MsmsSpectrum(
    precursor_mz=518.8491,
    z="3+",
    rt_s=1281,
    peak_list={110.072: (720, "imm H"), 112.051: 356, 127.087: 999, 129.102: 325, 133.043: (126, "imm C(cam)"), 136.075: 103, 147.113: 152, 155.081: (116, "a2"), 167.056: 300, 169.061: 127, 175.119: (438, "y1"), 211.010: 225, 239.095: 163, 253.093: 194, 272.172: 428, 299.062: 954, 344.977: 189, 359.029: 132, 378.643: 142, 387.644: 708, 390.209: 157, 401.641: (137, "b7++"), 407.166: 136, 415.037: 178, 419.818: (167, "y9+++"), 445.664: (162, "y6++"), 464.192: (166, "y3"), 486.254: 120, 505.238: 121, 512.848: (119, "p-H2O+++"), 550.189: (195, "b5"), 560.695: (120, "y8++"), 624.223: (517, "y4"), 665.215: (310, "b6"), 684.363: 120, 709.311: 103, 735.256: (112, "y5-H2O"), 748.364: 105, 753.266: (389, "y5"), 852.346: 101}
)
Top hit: (pyro)-QADHDDHEC(cam)C(cam)ER [high]
Mods: cyclisation to pyroglutamate on the N-terminus, carbamidomethylation on C9 and carbamidomethylation on C10
Chemical formula: C58H83N21O26S2
Calculated monoisotopic mass: 1553.5260 Da
Precursor mass error: -0.3 ppm
Cleavages seen: 8 of 11
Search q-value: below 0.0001
Protein match: Potassium voltage-gated channel subfamily A member 1 (Kcna1, P16388)
Residues: 27-38
Species: Mus musculus

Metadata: Taxonomy: Mus musculus. Recorded for this sample: genotype: wild type. The protein sample was treated with trypsin for digestion. MS/MS on Q Exactive Plus, fragmentation by HCD.